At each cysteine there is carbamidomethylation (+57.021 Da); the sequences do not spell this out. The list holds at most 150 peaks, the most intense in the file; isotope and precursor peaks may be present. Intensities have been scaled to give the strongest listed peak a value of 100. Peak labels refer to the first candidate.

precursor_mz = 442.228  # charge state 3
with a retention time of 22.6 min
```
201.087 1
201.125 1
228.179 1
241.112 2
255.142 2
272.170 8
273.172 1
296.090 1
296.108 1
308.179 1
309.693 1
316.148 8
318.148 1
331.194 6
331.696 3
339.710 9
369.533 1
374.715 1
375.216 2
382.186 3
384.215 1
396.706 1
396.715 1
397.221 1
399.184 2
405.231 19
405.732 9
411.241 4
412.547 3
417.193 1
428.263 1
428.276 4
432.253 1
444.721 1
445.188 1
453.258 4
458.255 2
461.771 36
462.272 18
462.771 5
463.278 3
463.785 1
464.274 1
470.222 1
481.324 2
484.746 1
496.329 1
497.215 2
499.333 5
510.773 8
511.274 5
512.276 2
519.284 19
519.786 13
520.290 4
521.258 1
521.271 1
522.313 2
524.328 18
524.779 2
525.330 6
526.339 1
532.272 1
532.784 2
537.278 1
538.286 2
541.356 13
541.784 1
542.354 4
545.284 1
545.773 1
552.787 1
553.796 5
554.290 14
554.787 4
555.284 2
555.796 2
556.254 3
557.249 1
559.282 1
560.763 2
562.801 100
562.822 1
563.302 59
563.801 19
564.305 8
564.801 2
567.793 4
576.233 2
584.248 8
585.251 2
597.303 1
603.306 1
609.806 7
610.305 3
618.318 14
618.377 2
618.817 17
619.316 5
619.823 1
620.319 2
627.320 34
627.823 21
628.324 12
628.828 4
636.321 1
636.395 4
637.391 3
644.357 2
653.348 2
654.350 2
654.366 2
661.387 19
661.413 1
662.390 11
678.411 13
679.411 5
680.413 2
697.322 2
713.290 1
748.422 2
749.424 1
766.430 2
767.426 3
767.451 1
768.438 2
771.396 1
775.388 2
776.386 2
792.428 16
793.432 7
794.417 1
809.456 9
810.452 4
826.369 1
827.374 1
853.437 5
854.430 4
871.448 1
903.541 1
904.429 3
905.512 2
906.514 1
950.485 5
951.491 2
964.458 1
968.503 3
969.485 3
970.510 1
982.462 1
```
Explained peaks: y2 +PR = 272.17 | y3 +R = 428.28 | y4 +L = 541.36 | y5 +H = 678.41 | y5^2 = 339.71 | y6 +M = 809.46 | y6^2 = 405.23 | y7^2 +I = 461.77 | y8^2 +D = 519.28 | y9^2 +S = 562.80 | y10^2 +E = 627.32 | b2 +AE = 201.09 | y2-NH3 = 255.14 | y3-NH3 = 411.24 | y4-NH3 = 524.33 | y5-NH3 = 661.39 | y5-NH3^2 = 331.19 | y6-NH3 = 792.43 | y6-NH3^2 = 396.72 | y7-NH3 = 905.51 | y7-NH3^2 = 453.26 | y8-NH3^2 = 510.77 | y9-H2O^2 = 553.80 | y9-NH3^2 = 554.29 | y10-H2O^2 = 618.32 | y10-NH3^2 = 618.82 | internal SDI = 316.15 | internal IMH = 382.19 | internal ESDI = 445.19 | internal DIMH = 497.22 | internal MHLR = 538.29 | y2 M+1 = 273.17 | y5-NH3^2 M+1 = 331.70 | y6^2 M+1 = 405.73 | y7^2 M+1 = 462.27 | y7^2 M+2 = 462.77 | y8-NH3^2 M+1 = 511.27 | y8^2 M+1 = 519.79 | y8^2 M+2 = 520.29 | y4-NH3 M+1 = 525.33 | y4 M+1 = 542.35 | y9-NH3^2 M+1 = 554.79 | y9-NH3^2 M+2 = 555.28 | y9^2 M+1 = 563.30 | y9^2 M+2 = 563.80 | y9^2 M+3 = 564.31 | y10-NH3^2 M+1 = 619.32 | y10-NH3^2 M+2 = 619.82 | y10-NH3^2 M+3 = 620.32 | y10^2 M+1 = 627.82 | y10^2 M+2 = 628.32 | y10^2 M+3 = 628.83 | y5-NH3 M+1 = 662.39 | y5 M+1 = 679.41 | y5 M+2 = 680.41 | y6-NH3 M+1 = 793.43 | y6 M+1 = 810.45 | y7-NH3 M+1 = 906.51
Likeliest peptide: AESDIMHLRPR 99%
PTMs: none; Molecular formula: C55H93N19O17S; Bond coverage: 9 of 10; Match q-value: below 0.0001; Taxon: Homo sapiens; Order taken from the database: P10-R11

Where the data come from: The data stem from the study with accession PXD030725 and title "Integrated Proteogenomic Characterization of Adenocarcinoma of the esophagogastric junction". Species sampled: Homo sapiens. Conditions of this sample: material: esophagogastric junction tissue. Digest: trypsin. Which instrument? autoflex.